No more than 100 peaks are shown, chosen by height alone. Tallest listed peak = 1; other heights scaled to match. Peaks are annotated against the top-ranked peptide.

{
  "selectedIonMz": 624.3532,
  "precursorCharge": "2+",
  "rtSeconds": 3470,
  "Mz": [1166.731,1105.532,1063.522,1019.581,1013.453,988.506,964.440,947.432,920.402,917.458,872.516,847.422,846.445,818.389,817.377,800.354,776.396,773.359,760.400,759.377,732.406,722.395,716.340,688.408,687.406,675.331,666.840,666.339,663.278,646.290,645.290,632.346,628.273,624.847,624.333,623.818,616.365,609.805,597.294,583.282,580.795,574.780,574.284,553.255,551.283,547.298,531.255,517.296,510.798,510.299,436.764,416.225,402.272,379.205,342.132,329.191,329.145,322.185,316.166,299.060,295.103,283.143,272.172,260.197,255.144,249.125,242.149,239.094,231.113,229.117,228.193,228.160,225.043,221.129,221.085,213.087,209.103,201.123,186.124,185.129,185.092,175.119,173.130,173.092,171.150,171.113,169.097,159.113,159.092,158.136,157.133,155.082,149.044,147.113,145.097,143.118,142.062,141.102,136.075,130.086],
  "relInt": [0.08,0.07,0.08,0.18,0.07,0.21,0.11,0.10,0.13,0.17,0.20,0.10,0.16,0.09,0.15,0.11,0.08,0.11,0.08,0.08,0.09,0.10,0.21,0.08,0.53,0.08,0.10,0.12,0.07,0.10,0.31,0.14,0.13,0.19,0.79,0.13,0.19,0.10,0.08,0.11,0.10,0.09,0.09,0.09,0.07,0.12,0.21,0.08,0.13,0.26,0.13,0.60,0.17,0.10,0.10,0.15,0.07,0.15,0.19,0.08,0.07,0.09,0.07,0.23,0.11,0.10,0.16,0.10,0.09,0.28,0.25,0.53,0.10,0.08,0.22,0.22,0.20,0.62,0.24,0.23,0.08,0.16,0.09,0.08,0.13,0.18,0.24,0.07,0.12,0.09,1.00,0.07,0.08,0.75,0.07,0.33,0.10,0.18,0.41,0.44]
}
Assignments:
ion	m/z
y1	147.113
y2	260.197
y4	402.272
y5	517.296
y6	616.365
y7	687.406
y8	872.516
y8++	436.764
y9	1019.581
y9++	510.299
b2	229.117
b5	632.346
b7	846.445
b8	917.458
b9	988.506
y1-NH3	130.086
a2	201.123
y9++ isotope	510.798
y7 isotope	688.408
Best match: DLFK(+57.02)AVDAALK, strong
Mass error: -0.2 ppm | Bonds covered: 9 of 10 | From protein: Kininogen-1 (KNG1, P01042) | Order taken from the database: D1-L2

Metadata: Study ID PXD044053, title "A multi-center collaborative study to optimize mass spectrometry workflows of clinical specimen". Organism of origin: Homo sapiens. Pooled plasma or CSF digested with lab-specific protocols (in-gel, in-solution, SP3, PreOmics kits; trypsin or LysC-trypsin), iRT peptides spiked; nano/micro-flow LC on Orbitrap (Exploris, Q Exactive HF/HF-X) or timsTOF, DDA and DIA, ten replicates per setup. Cleaved with trypsin. For these spectra the fragmentation method was HCD.